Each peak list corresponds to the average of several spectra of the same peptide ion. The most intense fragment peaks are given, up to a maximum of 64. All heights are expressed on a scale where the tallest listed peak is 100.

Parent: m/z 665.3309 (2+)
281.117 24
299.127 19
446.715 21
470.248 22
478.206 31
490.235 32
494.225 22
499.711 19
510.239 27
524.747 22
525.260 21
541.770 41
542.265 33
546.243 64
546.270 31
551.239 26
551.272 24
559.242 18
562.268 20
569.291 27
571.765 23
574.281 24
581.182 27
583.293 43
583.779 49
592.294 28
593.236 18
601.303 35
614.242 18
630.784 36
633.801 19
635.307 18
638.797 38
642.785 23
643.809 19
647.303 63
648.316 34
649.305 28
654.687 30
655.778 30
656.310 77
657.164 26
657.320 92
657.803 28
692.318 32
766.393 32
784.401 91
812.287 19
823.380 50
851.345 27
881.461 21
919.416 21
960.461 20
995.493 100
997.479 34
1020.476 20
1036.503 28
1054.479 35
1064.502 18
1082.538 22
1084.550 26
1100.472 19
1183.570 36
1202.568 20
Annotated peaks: 546.243: y5; 647.303: y6 +T; 1054.479: y10; 601.303: y11++ +F; 470.248: b4; 784.401: b7 +VNT; 881.461: b8 +P; 995.493: b9 +N; 1082.538: b10 +S; 541.770: b10++; 1183.570: b11 +T; 592.294: b11++; 1036.503: y10-H2O; 766.393: b7-H2O; 1064.502: b10-H2O; 583.293: b11-H2O++; 583.779: b11-NH3++; 656.310: precursor-H2O++; 542.265: b10++ isotope; 648.316: y6 isotope
Plausible peptides:
#1 KFHGVNTPNSTQ | 99%
Elemental formula: C57H88N18O19
Monoisotopic mass: 1328.6473 Da
Matched intensity: 43%
Cleavages seen: 9 of 11

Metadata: Derived from Zea mays. Fragmentation by CID.